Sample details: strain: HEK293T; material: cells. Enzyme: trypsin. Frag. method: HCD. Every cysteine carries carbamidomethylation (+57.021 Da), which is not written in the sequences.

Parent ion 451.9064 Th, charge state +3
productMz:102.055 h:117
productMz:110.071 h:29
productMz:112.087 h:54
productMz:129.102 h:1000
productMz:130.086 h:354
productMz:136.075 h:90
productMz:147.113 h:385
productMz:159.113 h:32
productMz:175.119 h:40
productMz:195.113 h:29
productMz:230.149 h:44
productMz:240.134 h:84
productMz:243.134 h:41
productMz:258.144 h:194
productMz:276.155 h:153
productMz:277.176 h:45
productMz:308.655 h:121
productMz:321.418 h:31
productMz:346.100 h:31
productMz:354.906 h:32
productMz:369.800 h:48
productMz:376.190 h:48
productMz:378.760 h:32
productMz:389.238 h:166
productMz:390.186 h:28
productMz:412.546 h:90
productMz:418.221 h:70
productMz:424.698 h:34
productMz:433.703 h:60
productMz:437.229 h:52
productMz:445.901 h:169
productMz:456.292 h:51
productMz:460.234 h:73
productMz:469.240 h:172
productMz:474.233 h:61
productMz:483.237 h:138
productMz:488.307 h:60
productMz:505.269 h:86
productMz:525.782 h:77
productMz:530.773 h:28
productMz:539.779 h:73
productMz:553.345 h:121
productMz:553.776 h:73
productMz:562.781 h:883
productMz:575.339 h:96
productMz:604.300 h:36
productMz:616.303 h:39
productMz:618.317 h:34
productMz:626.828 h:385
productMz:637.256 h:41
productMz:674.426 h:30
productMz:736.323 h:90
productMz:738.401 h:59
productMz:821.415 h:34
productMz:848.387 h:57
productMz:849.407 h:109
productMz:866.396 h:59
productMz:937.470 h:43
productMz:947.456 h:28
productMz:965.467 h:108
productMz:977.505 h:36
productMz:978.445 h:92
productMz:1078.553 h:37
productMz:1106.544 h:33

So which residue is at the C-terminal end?
Lysine, i.e. K.

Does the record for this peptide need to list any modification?
None to report.

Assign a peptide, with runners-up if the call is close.
- TKDRDYSVLEK - 99%

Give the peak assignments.
129.102 = y(1)-H2O, 562.781 = y(9)^2, 147.113 = y(1), 626.828 = y(10)^2, 130.086 = y(1)-NH3, 258.144 = y(2)-H2O, 445.901 = prec-H2O^3, 389.238 = y(3), 276.155 = y(2), 483.237 = b(8)^2, 308.655 = b(5)^2, 102.055 = immonium E, 965.467 = b(8), 575.339 = y(5), 136.075 = immonium Y, 505.269 = y(8)^2, 539.779 = b(9)^2, 553.776 = y(9)-H2O^2, 418.221 = y(10)^3, 474.233 = b(8)-H2O^2, 433.703 = b(7)^2, 488.307 = y(4), 866.396 = b(7), 738.401 = y(6), 848.387 = b(7)-H2O, 112.087 = immonium R-NH3, 230.149 = b(2), 937.470 = a(8), 243.134 = internal LE, 616.303 = b(5), 1078.553 = b(9), 604.300 = b(10)^2, 424.698 = b(7)-H2O^2, 618.317 = y(10)-NH3^2, 1106.544 = y(9)-H2O, 390.186 = b(6)^2, 947.456 = b(8)-H2O, 530.773 = b(9)-H2O^2